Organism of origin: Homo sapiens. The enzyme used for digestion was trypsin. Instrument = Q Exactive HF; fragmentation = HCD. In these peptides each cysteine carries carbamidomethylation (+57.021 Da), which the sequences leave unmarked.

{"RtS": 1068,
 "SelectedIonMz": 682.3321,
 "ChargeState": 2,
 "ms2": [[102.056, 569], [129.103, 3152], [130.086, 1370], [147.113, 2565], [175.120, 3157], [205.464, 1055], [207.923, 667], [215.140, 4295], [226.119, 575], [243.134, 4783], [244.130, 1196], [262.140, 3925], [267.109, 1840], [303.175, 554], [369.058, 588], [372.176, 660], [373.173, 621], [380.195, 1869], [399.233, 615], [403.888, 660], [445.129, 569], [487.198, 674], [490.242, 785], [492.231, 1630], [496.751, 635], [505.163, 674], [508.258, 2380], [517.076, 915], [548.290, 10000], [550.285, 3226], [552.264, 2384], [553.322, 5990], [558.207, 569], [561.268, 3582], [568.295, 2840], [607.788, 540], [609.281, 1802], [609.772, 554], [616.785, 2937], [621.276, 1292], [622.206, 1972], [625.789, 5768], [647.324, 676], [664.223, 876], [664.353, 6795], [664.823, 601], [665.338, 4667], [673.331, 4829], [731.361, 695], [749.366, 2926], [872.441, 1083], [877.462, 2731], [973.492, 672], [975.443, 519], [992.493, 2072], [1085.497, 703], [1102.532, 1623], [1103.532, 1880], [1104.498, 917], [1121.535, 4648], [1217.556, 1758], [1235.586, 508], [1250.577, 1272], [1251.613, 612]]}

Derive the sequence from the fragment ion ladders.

In neutral form, the 2+ precursor at m/z 682.3321 has a mass of 1362.650 Da.

For the y series, read from the C-terminus and start from water plus a proton (19.018):
y1 147.113: +128.095 = K
y2 262.140: +115.027 = D
y4 492.231: +230.091 = perhaps E + T, or M + V (order unknown)
y5 621.276: +129.045 = E
y6 749.366: +128.090 = K
y7 877.462: +128.096 = K
y8 992.493: +115.031 = D
y9 1121.535: +129.042 = E
y10 1250.577: +129.042 = E
Gap between the last y ion and the whole peptide (MH+): 113.08 = L/I

From a start of one proton (1.007), the b ions read from the N-terminal end:
b2 243.134: +242.127 = perhaps E + L/I, or K + N (order unknown)
b3 372.176: +129.042 = E
b4 487.198: +115.022 = D
b? 872.441: +385.243 = a stretch of undetermined residues
b? 973.492: +101.051 = T
b? 1102.532: +129.040 = E
b? 1217.556: +115.024 = D
From the last b ion to the whole peptide (MH+ - H2O): 128.09 = K

The spectrum is assigned to IEEDKKETEDK, calculated mass 1362.651 Da. These steps cannot tell L from I.

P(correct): 0.99
Fragment assignments: y10 2+ 625.789; parent-H2O 2+ 673.331; b2 243.134; y9 1121.535; a2 215.140; y2 262.140; y9 2+ 561.268; y1-H2O 129.103; y10-H2O 2+ 616.785; y6 749.366; y7 877.462; y1 147.113; y9-H2O 2+ 552.264; y8 992.493; y9-H2O 1103.532; b10 2+ 609.281; b10 1217.556; y4 492.231; b9 1102.532; y1-NH3 130.086; y5 621.276; y10 1250.577; y2-H2O 244.130; b7 872.441; y9-NH3 1104.498; b9-NH3 1085.497; y6-H2O 731.361; b4 487.198; b8 973.492; b3 372.176; y8 2+ 496.751; y3-H2O 373.173; Imm-E 102.056